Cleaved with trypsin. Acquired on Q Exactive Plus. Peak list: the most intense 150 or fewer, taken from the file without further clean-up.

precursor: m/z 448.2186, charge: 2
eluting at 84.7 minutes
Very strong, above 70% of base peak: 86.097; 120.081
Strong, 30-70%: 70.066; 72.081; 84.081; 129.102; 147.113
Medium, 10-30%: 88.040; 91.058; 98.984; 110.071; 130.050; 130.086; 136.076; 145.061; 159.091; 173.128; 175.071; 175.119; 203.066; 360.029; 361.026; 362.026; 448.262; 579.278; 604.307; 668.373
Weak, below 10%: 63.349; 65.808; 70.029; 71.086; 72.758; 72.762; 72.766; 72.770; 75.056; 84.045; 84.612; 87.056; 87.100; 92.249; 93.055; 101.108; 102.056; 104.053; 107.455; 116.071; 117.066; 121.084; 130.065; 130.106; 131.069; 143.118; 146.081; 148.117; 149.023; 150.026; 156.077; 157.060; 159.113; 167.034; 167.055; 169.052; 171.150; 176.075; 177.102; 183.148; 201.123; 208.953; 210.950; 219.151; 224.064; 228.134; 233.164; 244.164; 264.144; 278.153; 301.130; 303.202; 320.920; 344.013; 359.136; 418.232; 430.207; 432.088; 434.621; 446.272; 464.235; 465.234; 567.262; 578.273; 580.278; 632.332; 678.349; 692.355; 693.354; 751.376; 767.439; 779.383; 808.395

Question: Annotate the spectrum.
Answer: V immonium = 72.08, K-NH3 immonium = 84.08, D immonium = 88.04, K immonium = 101.11, a2 = 117.07, F immonium = 120.08, F immonium 13C = 121.08, y1-H2O = 129.10, y1-NH3 = 130.09, b2 = 145.06, y1 = 147.11, y1 13C = 148.12, W immonium = 159.09, y3 = 303.20, int WDG = 359.14, y4 = 418.23, y5 = 604.31, y6 = 751.38, y7 = 808.40

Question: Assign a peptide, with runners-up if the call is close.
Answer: {"SGFWDGVK": "almost certain, 99%"}

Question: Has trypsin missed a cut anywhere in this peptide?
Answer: The peptide contains none.